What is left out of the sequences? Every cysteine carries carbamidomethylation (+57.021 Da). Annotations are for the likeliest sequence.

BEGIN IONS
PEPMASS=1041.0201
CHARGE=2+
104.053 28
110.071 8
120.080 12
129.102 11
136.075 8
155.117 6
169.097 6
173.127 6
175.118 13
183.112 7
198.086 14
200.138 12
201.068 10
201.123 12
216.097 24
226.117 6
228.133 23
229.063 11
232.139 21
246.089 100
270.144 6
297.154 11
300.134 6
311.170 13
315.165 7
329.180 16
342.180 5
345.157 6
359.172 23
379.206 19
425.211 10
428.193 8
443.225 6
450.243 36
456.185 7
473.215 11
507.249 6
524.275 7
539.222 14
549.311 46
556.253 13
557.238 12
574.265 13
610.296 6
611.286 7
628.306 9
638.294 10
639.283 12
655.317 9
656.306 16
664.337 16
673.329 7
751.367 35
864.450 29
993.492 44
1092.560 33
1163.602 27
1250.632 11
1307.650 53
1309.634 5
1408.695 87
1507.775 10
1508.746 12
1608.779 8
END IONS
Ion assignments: 175.118 [y(1)+ +R] | 232.139 [y(2)+ +G] | 379.206 [y(3)+ +F] | 450.243 [y(4)+ +A] | 549.311 [y(5)+ +V] | 664.337 [y(6)+ +D] | 751.367 [y(7)+ +S] | 864.450 [y(8)+ +L] | 993.492 [y(9)+ +E] | 1092.560 [y(10)+ +V] | 1163.602 [y(11)+ +A] | 1250.632 [y(12)+ +S] | 1307.650 [y(13)+ +G] | 1408.695 [y(14)+ +T] | 1507.775 [y(15)+ +V] | 246.089 [b(2)+ +MN] | 359.172 [b(3)+ +L] | 473.215 [b(4)+ +N] | 574.265 [b(5)+ +T] | 673.329 [b(6)+ +V] | 229.063 [b(2)-NH3+] | 456.185 [b(4)-NH3+] | 556.253 [b(5)-H2O+] | 557.238 [b(5)-NH3+] | 655.317 [b(6)-H2O+] | 656.306 [b(6)-NH3+] | 173.127 [internal TV-CO] | 183.112 [internal TV-H2O] | 198.086 [internal NT-H2O] | 200.138 [internal NL-CO] | 201.123 [internal TV] | 216.097 [internal NT] | 228.133 [internal NL] | 297.154 [internal NTV-H2O] | 311.170 [internal LNT-H2O] | 315.165 [internal NTV] | 329.180 [internal LNT] | 443.225 [internal NLNT] | 104.053 [Imm-M] | 120.080 [Imm-F]
Best hit: MNLNTVTGSAVELSDVAFGR
Assignment confidence: 0.99
Lower-ranked matches: n/a
PTMs: none | Chemical formula: C88H145N25O31S | Calculated monoisotopic mass: 2080.0259 Da | Error: -0.1 ppm | Share of listed intensity explained: 82% | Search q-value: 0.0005 | Precursor neutral mass: 2080.026 Da | Residues whose order the peaks leave open: M1-N2

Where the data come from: Proteins were cut into peptides with trypsin. The data come from Q Exactive. The software merged each recognised isotope cluster into one peak at charge 1.